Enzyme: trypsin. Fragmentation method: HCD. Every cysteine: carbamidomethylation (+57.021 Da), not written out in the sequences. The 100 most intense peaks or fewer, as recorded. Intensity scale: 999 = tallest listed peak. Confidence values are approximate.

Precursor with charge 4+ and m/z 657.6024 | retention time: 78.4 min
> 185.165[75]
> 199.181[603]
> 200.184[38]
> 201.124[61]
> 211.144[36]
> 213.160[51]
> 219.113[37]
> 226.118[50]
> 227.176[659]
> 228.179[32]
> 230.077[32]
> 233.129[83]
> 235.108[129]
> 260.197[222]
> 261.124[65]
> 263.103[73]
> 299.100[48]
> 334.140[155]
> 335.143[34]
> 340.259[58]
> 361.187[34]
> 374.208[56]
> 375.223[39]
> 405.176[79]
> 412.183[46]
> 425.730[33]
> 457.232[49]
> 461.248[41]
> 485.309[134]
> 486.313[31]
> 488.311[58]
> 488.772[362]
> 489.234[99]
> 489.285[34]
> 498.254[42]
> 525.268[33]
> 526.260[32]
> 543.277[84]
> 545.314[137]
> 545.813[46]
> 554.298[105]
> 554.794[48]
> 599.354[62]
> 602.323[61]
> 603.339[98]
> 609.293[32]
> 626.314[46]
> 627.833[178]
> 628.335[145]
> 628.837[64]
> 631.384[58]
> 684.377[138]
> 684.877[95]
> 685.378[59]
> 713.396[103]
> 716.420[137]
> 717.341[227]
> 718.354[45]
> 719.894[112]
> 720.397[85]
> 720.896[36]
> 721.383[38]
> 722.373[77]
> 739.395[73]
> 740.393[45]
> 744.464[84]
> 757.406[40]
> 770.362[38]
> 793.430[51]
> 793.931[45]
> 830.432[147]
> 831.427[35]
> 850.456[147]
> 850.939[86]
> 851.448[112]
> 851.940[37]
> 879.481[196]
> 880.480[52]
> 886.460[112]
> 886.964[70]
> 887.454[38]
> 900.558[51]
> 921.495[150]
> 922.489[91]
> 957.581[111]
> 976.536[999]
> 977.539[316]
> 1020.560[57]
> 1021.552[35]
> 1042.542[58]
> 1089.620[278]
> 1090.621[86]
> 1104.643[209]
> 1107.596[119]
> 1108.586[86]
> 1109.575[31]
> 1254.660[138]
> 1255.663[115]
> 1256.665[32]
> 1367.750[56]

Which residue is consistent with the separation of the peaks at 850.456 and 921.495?
The gap amounts to 71.039; the matching residue is alanine (A) at residue mass 71.037.

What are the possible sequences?
ILDNSLTVADFAIFSVAHNNPQLK
Est. probability: 99%
Competing matches: none

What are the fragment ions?
199.18 (a2), 200.18 (a2 iso1), 227.18 (b2), 228.18 (b2 iso1), 260.20 (y2), 334.14 (int ADF), 335.14 (int ADF iso1), 405.18 (int ADFA), 425.73 (y7^2), 461.25 (y8^2), 485.31 (y4), 486.31 (y4 iso1), 525.27 (b5-H2O), 543.28 (b5), 554.30 (y10^2), 554.79 (y10^2 iso1), 599.35 (y5), 627.83 (y11^2), 628.34 (y11^2 iso1), 628.84 (y11^2 iso2), 684.38 (y12^2), 684.88 (y12^2 iso1), 685.38 (y12^2 iso2), 713.40 (y6), 719.89 (y13^2), 720.40 (y13^2 iso1), 720.90 (y13^2 iso2), 739.40 (b7-H2O), 740.39 (b7-H2O iso1), 757.41 (b7), 793.43 (y14^2), 793.93 (y14^2 iso1), 850.46 (y7), 850.94 (y15^2), 851.45 (y15^2 iso1), 886.46 (y16^2), 886.96 (y16^2 iso1), 921.50 (y8), 1020.56 (y9), 1042.54 (b10), 1107.60 (y10), 1254.66 (y11), 1255.66 (y11 iso1), 1256.67 (y11 iso2), 1367.75 (y12)
Probably co-isolated: LILPYLDLDIK, charge 2, m/z 658.40; its peaks: 340.26 (b3), 375.22 (y3), 488.31 (y4), 603.34 (y5), 716.42 (y6), 879.48 (y7), 976.54 (y8), 1089.62 (y9)